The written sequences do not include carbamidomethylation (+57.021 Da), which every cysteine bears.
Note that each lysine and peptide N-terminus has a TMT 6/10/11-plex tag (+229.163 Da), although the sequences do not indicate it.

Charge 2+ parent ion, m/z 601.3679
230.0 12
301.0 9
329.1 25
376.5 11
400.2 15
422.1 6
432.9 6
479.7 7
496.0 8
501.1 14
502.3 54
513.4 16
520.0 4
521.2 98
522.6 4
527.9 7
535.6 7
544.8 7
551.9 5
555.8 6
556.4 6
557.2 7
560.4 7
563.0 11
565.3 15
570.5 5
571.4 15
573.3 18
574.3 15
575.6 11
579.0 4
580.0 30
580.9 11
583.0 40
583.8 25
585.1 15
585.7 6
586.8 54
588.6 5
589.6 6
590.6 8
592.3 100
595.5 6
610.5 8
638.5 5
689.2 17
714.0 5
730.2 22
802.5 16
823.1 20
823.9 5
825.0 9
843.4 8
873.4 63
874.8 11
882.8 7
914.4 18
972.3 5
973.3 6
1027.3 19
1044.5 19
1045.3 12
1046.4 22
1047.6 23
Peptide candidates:
* VALGCIAIR [very strong, 99%]
Mods: only the fixed ones
Formula: C50[13C]4H97N14[15N]O13S
Monoisotopic mass: 1200.7216 Da
Bond coverage: 8 of 8
Protein: GPI transamidase component GAB1 (GAB1, P41733)
Taxon: Saccharomyces cerevisiae
Measured neutral mass: 1200.721 Da
Residues whose order the peaks leave open: none
Annotation:
ion	m/z
y6	689.2
y7	802.5
y8	873.4
b1	329.1
b2	400.2
b3	513.4
b4	570.5
b5	730.2
b6	843.4
b7	914.4
b8	1027.3
a1	301.0
parent-H2O^2	592.3

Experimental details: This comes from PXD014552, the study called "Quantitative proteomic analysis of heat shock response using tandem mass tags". Species: Saccharomyces cerevisiae. Conditions of this sample: run type: fraction series; method: TMT 2-plex, multinotch SPS-MS3, Orbitrap Fusion; fraction: fraction 5. Fragments were measured at unit resolution, so match them within 0.5 m/z.